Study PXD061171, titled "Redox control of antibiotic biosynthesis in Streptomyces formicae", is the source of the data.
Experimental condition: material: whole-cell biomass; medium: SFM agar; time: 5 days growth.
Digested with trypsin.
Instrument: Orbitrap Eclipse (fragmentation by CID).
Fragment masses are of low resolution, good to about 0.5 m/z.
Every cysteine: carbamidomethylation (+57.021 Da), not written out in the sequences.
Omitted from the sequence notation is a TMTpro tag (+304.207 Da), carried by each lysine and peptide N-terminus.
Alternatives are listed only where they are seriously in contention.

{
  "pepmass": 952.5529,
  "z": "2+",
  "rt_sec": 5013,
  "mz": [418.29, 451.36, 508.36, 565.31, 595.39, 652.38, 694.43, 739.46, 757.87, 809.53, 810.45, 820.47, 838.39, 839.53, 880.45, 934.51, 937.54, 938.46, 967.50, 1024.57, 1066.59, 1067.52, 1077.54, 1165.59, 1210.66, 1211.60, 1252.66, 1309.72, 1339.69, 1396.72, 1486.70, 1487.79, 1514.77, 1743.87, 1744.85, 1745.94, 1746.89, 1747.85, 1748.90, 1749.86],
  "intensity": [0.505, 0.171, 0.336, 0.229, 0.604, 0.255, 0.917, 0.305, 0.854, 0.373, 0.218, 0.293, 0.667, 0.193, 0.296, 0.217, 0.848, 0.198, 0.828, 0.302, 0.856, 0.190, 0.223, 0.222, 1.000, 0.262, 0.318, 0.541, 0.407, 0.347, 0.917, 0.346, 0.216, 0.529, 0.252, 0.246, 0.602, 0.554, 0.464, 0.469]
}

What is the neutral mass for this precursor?
Neutral mass = 2 × (m/z − 1.00728) = 1903.091 Da.

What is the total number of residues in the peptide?
The peptide is 13 residues long.

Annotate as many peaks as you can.
451.36 = y1+ +K; 508.36 = y2+ +G; 595.39 = y3+ +S; 694.43 = y4+ +V; 809.53 = y5+ +D; 880.45 = y6+ +A; 967.50 = y7+ +S; 1066.59 = y8+ +V; 1165.59 = y9+ +V; 1252.66 = y10+ +S; 1339.69 = y11+ +S; 1486.70 = y12+ +F; 418.29 = b1+ +I; 565.31 = b2+ +F; 652.38 = b3+ +S; 739.46 = b4+ +S; 838.39 = b5+ +V; 937.54 = b6+ +V; 1024.57 = b7+ +S; 1210.66 = b9+ +AD; 1309.72 = b10+ +V; 1396.72 = b11+ +S; 820.47 = b5-H2O+; 1077.54 = b8-H2O+; 839.53 = b5+ M+1; 938.46 = b6+ M+1; 1067.52 = y8+ M+1; 1211.60 = b9+ M+1; 1487.79 = y12+ M+1

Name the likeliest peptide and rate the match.
IFSSVVSADVSGK [99%]